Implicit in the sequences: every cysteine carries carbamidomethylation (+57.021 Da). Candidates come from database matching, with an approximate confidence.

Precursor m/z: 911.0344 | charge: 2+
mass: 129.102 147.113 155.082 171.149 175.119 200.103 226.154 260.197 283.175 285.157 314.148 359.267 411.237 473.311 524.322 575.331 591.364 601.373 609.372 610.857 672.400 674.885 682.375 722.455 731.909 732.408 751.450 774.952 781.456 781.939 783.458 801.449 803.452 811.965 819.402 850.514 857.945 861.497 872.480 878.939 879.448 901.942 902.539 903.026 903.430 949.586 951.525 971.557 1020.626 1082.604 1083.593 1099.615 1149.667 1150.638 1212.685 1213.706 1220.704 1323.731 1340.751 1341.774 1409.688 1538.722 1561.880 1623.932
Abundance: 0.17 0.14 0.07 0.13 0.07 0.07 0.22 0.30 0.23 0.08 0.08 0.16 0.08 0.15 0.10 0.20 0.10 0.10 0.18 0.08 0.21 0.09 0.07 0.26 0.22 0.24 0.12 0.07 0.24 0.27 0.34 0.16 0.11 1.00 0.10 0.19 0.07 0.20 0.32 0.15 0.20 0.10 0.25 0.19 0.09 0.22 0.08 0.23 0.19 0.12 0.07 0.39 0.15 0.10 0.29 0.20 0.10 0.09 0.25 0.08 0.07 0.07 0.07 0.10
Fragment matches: y1 +K (147.113), y2 +L (260.197), y3 +V (359.267), y4 +N (473.311), y5 +Q (601.373), y6 +A (672.400), y7 +E (801.449), y8 +A (872.480), y9 +V (971.557), y10 +Q (1099.615), y11 +I (1212.685), y12 +Q (1340.751), y14^2 +PK (783.458), y15^2 +G (811.965), y16^2 +V (861.497), b6 (609.372), b7 +I (722.455), b8 +Q (850.514), b9 +V (949.586), b10 +A (1020.626), b11 +E (1149.667), b11^2 (575.331), b12 +A (1220.704), b12^2 (610.857), b13^2 +Q (674.885), b14^2 +N (731.909), b15 +V (1561.880), y1-H2O (129.102), y10-NH3 (1082.604), y12-NH3 (1323.731), y14-NH3^2 (774.952), y15-NH3^2 (803.452), b6-H2O (591.364), a2 (171.149), int(GP) (155.082), int(AQ) (200.103), int(PK) (226.154), int(GPK) (283.175), int(AQN) (314.148), int(GPKQ) (411.237), b14^2 isotope (732.408)
Sequence: VVGPKQIQVAEAQNVLK (confidence 99%)
Mods: none
Molecular formula: C81H141N23O24
Share of listed intensity explained: 74%
Order not fixed by the main ion series: P4-K5

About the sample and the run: The fragmentation method was HCD. Source: synthetic peptides.